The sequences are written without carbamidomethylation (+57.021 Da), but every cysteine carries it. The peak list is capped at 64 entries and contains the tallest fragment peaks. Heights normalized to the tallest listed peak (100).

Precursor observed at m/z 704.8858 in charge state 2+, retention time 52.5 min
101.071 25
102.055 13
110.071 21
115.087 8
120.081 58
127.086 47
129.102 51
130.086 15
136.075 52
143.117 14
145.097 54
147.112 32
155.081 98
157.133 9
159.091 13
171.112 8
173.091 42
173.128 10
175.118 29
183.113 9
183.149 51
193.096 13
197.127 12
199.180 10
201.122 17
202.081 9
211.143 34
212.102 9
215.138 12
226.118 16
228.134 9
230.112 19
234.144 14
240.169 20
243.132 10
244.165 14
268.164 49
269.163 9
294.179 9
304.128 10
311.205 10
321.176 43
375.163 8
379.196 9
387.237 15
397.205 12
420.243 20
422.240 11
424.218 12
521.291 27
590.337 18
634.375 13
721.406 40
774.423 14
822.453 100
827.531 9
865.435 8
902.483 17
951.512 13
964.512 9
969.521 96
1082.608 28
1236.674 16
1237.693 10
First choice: TAGPLFTSLTVSSK - 0.99
PTMs: none; Share of listed intensity explained: 68%; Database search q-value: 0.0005
Annotation:
120.081: imm. F
129.102: y1-H2O
130.086: y1-NH3
145.097: a2
147.112: y1
155.081: b2-H2O
173.091: b2
173.128: int(SL-CO)
183.113: int(SL-H2O)
183.149: int(PL-CO)
197.127: int(LT-H2O)
201.122: int(SL)
211.143: int(PL)
212.102: b3-H2O
215.138: int(LT)
226.118: int(AGP)
230.112: b3
234.144: y2
268.164: int(GPL)
321.176: y3
420.243: y4
422.240: b5-H2O
521.291: y5
590.337: y11²⁺
634.375: y6
721.406: y7
822.453: y8
951.512: y9-H2O
969.521: y9
1082.608: y10
1236.674: y12

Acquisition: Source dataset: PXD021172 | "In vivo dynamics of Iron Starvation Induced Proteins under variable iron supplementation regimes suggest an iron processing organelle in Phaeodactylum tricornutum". Biological source: Phaeodactylum tricornutum. Experimental condition: material: cells. Protein digestion was performed with trypsin. Instrument for these spectra: Q Exactive Plus.